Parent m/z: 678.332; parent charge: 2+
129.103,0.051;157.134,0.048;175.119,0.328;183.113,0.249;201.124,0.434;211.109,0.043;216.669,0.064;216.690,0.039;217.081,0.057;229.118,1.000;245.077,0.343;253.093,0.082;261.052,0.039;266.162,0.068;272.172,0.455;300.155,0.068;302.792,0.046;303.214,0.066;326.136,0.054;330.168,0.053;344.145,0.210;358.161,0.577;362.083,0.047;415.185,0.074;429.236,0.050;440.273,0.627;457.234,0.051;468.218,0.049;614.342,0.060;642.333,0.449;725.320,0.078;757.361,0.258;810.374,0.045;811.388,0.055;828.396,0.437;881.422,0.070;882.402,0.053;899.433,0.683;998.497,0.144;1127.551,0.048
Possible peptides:
#1 LDEVAADSDHKR (confidence 0.99)
PTMs: none
Calculated monoisotopic mass: 1354.6477 Da
Matched intensity: 83%
Cleavages seen: 9 of 11
Observed mass: 1354.649 Da
Peak assignments: y1 at 175.119, y2 at 303.214, y3 at 440.273, y5 at 642.333, y6 at 757.361, y7 at 828.396, y8 at 899.433, y9 at 998.497, y10 at 1127.551, b2 at 229.118, b3 at 358.161, b4 at 457.234, y8-H2O at 881.422, y8-NH3 at 882.402, b2-H2O at 211.109, a2 at 201.124, a3 at 330.168, a4 at 429.236, internal-DE-CO at 217.081, internal-DE at 245.077, internal-DH at 253.093, internal-HK at 266.162, internal-EVA at 300.155, internal-DEV-H2O at 326.136, internal-DEV at 344.145, internal-DEVA at 415.185, internal-SDHK at 468.218

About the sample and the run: The study covers Candida albicans and Proteus mirabilis HI4320. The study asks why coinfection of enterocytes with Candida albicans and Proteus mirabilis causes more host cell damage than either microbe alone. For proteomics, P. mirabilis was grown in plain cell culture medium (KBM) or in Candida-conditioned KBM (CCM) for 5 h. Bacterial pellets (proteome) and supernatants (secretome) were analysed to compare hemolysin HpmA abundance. Sample details: strain: HI4320; medium: KBM cell culture medium; treatment: none (unconditioned medium); time: 5 h. The peptides come from proteins digested with trypsin. Data were collected on Q Exactive HF.